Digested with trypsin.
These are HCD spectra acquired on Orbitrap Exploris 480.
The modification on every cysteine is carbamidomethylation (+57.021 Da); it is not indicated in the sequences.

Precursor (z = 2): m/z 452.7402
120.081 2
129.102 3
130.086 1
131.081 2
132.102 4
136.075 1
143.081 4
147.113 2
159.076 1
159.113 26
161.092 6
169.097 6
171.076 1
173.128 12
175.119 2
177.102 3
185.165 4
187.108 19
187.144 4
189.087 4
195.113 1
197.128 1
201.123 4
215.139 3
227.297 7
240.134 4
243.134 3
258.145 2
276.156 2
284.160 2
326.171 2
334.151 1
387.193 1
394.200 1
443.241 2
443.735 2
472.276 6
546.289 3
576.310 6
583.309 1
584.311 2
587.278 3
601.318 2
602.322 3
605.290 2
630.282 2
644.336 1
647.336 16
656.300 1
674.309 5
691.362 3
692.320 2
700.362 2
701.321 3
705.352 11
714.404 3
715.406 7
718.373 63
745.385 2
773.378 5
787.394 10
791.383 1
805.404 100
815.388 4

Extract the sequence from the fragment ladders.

Since the precursor at m/z 452.7402 has charge 2+, its neutral mass is 903.466 Da.

y series, C-terminal residue first, counted from water plus a proton (19.018):
y1 132.102: +113.084 = L/I
y? 546.289: +414.187 = residues not identified by this step
y? 647.336: +101.047 = T
y? 718.373: +71.037 = A
y? 805.404: +87.031 = S
Delta mass, final y ion to intact peptide (MH+): 99.07 = V

b series read N-terminus first; origin at a proton (1.007):
b2 187.108: +186.101 = a gap that could be S + V
b3 258.145: +71.037 = A
b? 644.336: +386.191 = residues not identified by this step
b? 773.378: +129.042 = E
Last b -> MH+ - H2O (whole peptide): 113.08 = L/I

Across the two ladders, b 644.336 to the complement of y 546.289: 285.14 = a gap that could be E + R, or V + W

The steps fix VSAT[285.14]EL, where a mass stands for residues that they leave open. Read L as L or I.

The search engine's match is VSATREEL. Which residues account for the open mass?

285.14 Da is RE, whose residues add up to 285.144.
The peptide's calculated mass is 903.466 Da.

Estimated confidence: 0.99
Fragment matches:
ion	m/z
int. SA-CO	131.081
y1	132.102
int. SA	159.076
a2	159.113
b2-H2O	169.097
b2	187.108
b3-H2O	240.134
y2-H2O	243.134
b3	258.145
b7 2+	387.193
y7-H2O 2+	394.200
parent-H2O 2+	443.735
y4	546.289
b6	644.336
y5	647.336
y6-H2O	700.362
y6	718.373
a7	745.385
b7	773.378
y7-H2O	787.394
y7	805.404